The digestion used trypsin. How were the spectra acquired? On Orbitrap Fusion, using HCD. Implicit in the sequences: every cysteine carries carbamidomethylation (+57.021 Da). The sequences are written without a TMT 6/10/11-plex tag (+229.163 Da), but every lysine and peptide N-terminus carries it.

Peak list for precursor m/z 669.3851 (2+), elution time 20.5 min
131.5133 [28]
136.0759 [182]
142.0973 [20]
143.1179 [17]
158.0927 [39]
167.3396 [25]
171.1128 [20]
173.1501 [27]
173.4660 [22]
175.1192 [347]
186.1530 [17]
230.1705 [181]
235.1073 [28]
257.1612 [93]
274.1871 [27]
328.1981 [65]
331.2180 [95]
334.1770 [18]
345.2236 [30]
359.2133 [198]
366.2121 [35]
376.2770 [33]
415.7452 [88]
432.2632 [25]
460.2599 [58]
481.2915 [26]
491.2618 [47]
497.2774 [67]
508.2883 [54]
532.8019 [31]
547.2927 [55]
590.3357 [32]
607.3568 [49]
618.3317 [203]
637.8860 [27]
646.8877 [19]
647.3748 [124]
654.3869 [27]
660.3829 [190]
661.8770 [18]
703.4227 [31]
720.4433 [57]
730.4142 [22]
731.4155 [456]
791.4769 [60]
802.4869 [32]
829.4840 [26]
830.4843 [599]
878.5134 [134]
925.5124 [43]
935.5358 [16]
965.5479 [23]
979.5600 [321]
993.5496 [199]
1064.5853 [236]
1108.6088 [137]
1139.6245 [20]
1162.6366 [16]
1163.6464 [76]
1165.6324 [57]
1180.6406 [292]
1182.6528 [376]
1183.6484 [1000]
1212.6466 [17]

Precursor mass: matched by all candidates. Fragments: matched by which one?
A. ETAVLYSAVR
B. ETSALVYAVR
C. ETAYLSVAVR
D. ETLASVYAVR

(B)
b and y ions matched to peaks: 11 for A, 18 for B, 10 for C and 14 for D.

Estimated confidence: very high
Peak annotations:
830.4843 → b6
731.4155 → b5
175.1192 → y1
979.5600 → y9
1064.5853 → b8
618.3317 → b4
993.5496 → b7
359.2133 → b1
660.3829 → precursor-H2O^2
136.0759 → imm Y
230.1705 → cleaved tag
878.5134 → y8
331.2180 → a1
257.1612 → y2-NH3
1163.6464 → b9
328.1981 → y3-NH3
791.4769 → y7
460.2599 → b2
720.4433 → y6
547.2927 → b3
508.2883 → y4
607.3568 → y5
491.2618 → y4-NH3
158.0927 → y1-NH3
802.4869 → a6
590.3357 → y5-NH3
703.4227 → y6-NH3
345.2236 → y3
235.1073 → internal YA
274.1871 → y2
432.2632 → a2
965.5479 → a7
171.1128 → internal AV
334.1770 → internal VYA
143.1179 → internal AV-CO